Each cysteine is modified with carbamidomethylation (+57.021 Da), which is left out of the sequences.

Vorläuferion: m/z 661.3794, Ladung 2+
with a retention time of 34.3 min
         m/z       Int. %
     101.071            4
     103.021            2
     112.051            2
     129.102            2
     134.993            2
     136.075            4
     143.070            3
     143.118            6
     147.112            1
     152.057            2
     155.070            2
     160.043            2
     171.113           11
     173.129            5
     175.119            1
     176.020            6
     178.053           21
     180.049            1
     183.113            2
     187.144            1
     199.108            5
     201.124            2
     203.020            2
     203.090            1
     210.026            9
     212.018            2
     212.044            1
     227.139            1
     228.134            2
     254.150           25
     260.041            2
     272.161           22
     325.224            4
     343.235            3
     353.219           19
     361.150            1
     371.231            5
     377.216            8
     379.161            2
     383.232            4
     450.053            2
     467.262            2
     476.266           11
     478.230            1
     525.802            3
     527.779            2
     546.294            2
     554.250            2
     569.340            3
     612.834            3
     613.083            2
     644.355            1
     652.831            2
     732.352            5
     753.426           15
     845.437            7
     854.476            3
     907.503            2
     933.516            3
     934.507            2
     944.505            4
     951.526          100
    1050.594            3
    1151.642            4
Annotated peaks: y1+ +R at 175.119, y7++ at 377.216, y8+ +T at 854.476, y9++ +P at 476.266, y10+ +V at 1050.594, y10++ at 525.802, y11+ +T at 1151.642, b2+ +AV at 171.113, b3+ +T at 272.161, b4+ +V at 371.231, y9-NH3+ at 934.507, y9-H2O++ at 467.262, b3-H2O+ at 254.150, b4-H2O+ at 353.219, a2+ at 143.118, a4+ at 343.235, int VT-CO at 173.129, int VT-H2O at 183.113, int PT at 199.108, int VT at 201.124
Suggested sequence: AVTVPTPSPTPVR (confidence 99%)
Modifications: none
Calculated monoisotopic mass: 1320.7402 Da
Explained intensity: 37%
Bond coverage: 6 of 12
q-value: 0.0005
From protein: BAR/IMD domain-containing adapter protein 2-like 1 (BAIAP2L1, Q9UHR4)
Stretches of unproven order: A1-V2, P7-V12

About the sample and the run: The material is from Homo sapiens. Experimental condition: genotype: CPE knockout. Protease for the digest: trypsin. Data were collected on Orbitrap Exploris 480.